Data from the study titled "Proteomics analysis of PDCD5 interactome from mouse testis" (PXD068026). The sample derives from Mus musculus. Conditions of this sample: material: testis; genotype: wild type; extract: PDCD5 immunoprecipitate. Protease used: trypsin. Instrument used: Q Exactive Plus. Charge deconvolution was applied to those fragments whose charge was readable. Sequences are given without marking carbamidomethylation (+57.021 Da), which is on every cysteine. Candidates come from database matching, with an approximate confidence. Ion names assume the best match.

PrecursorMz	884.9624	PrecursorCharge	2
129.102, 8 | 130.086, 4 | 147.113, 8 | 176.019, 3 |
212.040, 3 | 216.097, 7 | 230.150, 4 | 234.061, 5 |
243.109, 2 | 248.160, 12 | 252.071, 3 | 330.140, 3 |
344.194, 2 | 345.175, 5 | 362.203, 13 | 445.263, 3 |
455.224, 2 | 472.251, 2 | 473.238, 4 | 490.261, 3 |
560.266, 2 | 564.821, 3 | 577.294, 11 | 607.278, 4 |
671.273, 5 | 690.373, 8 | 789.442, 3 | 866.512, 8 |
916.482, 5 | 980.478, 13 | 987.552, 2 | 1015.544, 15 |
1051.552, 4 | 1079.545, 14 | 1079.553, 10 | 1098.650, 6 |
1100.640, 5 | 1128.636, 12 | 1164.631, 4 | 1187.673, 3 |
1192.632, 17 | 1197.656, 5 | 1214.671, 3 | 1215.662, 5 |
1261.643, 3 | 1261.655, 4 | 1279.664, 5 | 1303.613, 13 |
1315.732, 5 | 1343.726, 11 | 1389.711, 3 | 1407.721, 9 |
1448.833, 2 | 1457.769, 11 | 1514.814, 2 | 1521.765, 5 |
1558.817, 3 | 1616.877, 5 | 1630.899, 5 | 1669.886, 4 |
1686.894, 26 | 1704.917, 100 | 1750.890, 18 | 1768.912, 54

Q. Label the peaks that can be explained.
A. y1 (147.113) | y2 (248.160) | y3 (362.203) | y4 (490.261) | y5 (577.294) | y6 (690.373) | y7 (789.442) | y10 (1098.650) | y13 (1448.833) | b5 (671.273) | b8 (980.478) | b9 (1079.553) | b10 (1192.632) | b11 (1279.664) | b12 (1407.721) | b13 (1521.765) | y1-H2O (129.102) | y1-NH3 (130.086) | y2-H2O (230.150) | y3-H2O (344.194) | y3-NH3 (345.175) | y4-H2O (472.251) | y4-NH3 (473.238) | y5-NH3 (560.266) | b5-CH4SO (607.278) | b8-CH4SO (916.482) | b9-CH4SO (1015.544) | b10-CH4SO (1128.636) | b11-CH4SO (1215.662) | b11-H2O (1261.655) | b12-CH4SO (1343.726) | b12-H2O (1389.711) | b13-CH4SO (1457.769) | b14-CH4SO (1558.817) | a9 (1051.552) | a10 (1164.631) | prec (1768.912) | int. SQN (330.140)

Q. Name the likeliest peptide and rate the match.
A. [Acetyl]-MM[Oxidation]GHRPVLVLSQNTK - 0.90; or [Acetyl]-M[Oxidation]MGHRPVLVLSQNTK - 0.10

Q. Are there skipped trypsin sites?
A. No missed cleavages.

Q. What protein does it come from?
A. T-complex protein 1 subunit gamma (Cct3, P80318), residues 1 to 15; it is shared, with other genes numbering 1.

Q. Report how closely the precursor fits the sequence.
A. Calc. m/z 884.9635, error -1.2 ppm.